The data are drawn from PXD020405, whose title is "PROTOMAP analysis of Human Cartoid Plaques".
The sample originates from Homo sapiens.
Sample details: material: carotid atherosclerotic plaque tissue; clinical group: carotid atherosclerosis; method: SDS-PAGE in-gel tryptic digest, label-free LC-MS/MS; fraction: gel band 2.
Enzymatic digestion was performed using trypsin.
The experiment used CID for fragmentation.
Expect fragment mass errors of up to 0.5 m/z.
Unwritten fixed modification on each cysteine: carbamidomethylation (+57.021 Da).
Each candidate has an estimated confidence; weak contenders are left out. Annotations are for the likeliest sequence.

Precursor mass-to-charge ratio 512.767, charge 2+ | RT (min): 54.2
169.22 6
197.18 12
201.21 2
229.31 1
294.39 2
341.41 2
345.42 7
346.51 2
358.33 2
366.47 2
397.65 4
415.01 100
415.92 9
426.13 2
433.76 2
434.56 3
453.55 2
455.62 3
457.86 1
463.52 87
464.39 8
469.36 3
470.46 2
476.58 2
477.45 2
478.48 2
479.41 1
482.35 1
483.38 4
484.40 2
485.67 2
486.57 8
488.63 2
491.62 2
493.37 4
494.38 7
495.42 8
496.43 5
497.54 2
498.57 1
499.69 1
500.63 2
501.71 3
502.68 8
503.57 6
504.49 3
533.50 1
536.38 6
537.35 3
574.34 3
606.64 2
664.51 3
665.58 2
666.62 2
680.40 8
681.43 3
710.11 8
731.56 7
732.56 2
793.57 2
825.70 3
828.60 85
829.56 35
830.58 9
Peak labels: none
Ranked matches: unidentified
Neutral mass: 1023.519 Da